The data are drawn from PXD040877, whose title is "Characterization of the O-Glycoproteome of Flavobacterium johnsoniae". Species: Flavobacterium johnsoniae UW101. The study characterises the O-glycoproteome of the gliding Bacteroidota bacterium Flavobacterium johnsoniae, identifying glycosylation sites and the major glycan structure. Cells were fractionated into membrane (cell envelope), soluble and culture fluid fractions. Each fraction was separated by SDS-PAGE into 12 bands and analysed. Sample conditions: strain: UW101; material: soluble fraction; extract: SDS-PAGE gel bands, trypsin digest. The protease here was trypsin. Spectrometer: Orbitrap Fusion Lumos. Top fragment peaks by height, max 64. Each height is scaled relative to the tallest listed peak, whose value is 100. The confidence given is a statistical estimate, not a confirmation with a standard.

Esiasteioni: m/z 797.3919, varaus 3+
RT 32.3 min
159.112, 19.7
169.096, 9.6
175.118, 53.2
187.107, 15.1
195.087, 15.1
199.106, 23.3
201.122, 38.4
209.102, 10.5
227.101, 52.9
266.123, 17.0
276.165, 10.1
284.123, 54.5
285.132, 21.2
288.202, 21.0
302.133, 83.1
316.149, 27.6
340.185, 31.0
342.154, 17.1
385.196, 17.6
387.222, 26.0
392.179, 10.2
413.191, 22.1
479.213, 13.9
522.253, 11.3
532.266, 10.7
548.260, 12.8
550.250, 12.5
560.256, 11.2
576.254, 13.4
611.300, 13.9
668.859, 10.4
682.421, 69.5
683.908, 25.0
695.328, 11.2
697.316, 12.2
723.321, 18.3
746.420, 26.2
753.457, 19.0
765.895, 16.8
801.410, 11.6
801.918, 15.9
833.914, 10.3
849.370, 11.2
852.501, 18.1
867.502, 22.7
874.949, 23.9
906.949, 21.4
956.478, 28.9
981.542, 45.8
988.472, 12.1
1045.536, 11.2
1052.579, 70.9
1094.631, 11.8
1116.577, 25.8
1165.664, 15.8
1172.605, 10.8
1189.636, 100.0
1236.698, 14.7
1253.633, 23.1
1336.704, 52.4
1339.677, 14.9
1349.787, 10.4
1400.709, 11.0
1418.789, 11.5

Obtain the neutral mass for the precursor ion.
By the relation M = (m/z − 1.00728) × 3, M is 2389.154 Da.

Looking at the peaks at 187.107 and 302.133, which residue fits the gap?
Spacing 115.026 -> aspartate (D), residue mass 115.027.

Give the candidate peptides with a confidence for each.
VSDIYFAGHFHANNAPM[+15.9949]ILTR
Confidence in the match: 0.99

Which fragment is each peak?
y1 at 175.118, y2 at 276.165, y6 at 746.420, y9 at 1045.536, y10 at 1116.577, y11 at 1253.633, y12 at 1400.709, y16++ at 906.949, y17++ at 988.472, b2 at 187.107, b3 at 302.133, y6-CH4SO at 682.421, y7-CH4SO at 753.457, y8-CH4SO at 867.502, y9-CH4SO at 981.542, y10-CH4SO at 1052.579, y11-CH4SO at 1189.636, y12-CH4SO at 1336.704, y16-CH4SO++ at 874.949, y17-CH4SO++ at 956.478, b2-H2O at 169.096, b3-H2O at 284.123, a2 at 159.112, internal AGH at 266.123, internal SDI at 316.149, internal GHF at 342.154, internal DIY at 392.179, internal FAGH at 413.191, internal SDIY at 479.213

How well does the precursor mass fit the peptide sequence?
From the calculated m/z, 797.3952, an error of -4.1 ppm follows.

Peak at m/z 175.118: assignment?
Identity of m/z 175.118: y1 - the last residue (R), charge 1+.